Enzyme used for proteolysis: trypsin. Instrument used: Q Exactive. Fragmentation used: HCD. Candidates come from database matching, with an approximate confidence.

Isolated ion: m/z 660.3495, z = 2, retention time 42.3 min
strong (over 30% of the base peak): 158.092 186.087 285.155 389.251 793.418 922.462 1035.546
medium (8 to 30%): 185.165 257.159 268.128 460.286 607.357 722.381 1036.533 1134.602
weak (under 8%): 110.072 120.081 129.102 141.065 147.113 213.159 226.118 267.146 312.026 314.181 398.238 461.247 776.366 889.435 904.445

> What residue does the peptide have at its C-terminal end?
K (lysine).

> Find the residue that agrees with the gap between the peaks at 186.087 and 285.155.
The gap amounts to 99.068; the matching residue is valine (V) at residue mass 99.068.

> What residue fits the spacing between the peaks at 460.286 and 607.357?
Taking the difference yields 147.071, in agreement with phenylalanine (F), residue mass 147.068.

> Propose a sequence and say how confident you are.
NAVLEADFAK[+114.0429]K
ID confidence: 99%

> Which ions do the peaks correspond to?
imm. F at 120.08, y1-H2O at 129.10, y1 at 147.11, a2 at 158.09, int. VL-CO at 185.17, b2 at 186.09, int. VL at 213.16, a3 at 257.16, b3-H2O at 267.15, b3-NH3 at 268.13, b3 at 285.16, int. AK[+114.0429] at 314.18, y2 at 389.25, b4 at 398.24, y3 at 460.29, int. FAK[+114.0429] at 461.25, y4 at 607.36, y5 at 722.38, y6 at 793.42, y7-H2O at 904.45, y7 at 922.46, y8 at 1035.55, y9 at 1134.60

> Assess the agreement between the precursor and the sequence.
The calculated value is m/z 660.3513, and the resulting error is -2.8 ppm.

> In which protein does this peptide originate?
Proteasome subunit beta type-7 (Psmb7, P70195), residues 22 to 32.

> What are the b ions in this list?
b2, b3 and b4.